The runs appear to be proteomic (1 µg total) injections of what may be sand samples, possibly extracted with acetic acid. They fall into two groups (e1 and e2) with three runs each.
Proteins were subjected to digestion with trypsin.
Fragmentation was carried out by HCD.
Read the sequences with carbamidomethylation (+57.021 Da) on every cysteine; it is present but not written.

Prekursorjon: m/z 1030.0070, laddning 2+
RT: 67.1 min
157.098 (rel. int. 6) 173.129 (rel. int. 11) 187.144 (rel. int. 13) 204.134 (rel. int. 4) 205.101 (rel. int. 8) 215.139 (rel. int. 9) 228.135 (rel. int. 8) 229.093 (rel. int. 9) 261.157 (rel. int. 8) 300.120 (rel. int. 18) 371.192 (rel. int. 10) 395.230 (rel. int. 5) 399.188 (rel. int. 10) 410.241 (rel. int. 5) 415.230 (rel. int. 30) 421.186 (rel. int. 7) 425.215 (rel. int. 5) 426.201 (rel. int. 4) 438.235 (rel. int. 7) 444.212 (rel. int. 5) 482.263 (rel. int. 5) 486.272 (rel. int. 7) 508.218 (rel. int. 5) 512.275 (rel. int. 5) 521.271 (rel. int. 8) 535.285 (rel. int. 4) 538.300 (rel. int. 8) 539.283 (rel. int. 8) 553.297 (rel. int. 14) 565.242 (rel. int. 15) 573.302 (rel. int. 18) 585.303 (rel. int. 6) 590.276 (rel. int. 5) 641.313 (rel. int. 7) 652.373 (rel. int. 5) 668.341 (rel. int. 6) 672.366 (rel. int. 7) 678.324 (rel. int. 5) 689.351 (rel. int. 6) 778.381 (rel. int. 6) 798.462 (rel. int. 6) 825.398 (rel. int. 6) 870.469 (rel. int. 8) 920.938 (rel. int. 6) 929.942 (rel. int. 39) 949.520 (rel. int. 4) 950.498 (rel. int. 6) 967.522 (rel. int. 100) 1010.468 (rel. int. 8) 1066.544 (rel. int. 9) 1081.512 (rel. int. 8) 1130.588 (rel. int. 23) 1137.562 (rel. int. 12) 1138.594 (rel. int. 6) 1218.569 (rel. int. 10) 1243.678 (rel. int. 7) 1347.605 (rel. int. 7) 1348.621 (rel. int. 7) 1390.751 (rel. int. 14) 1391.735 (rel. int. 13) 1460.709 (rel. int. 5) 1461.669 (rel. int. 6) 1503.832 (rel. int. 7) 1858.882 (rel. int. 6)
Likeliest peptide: SIPSDVIEHANAFLGSCGGK (prob. 0.99)
Chemical formula: C88H139N25O30S | Calculated mass: 2057.9840 Da | Error: +7.5 ppm | Bond coverage: 13 of 19 | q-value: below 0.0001 | Precursor neutral mass: 2057.999 Da | Stretches of unproven order: S1-I2, P3-V6, N11-A12, G19-K20
Peak labels:
- 173.129: a2
- 204.134: y2
- 261.157: y3
- 300.120: PSD internal
- 399.188: PSDV internal
- 421.186: y4
- 508.218: y5
- 512.275: PSDVI internal
- 565.242: y6
- 641.313: PSDVIE internal
- 678.324: y7
- 825.398: y8
- 920.938: y18-18^2
- 929.942: y18^2
- 1010.468: y10
- 1081.512: y11
- 1218.569: y12
- 1347.605: y13
- 1460.709: y14
- 1858.882: y18
Probably mixed in: TILNGGIFLYPPTVSAPNGK, 2+, precursor 1030.07. Ions: b2 215.139, y4 415.230, y6 573.302, y7 672.366, y9 870.469, y10 967.522, y11 1130.588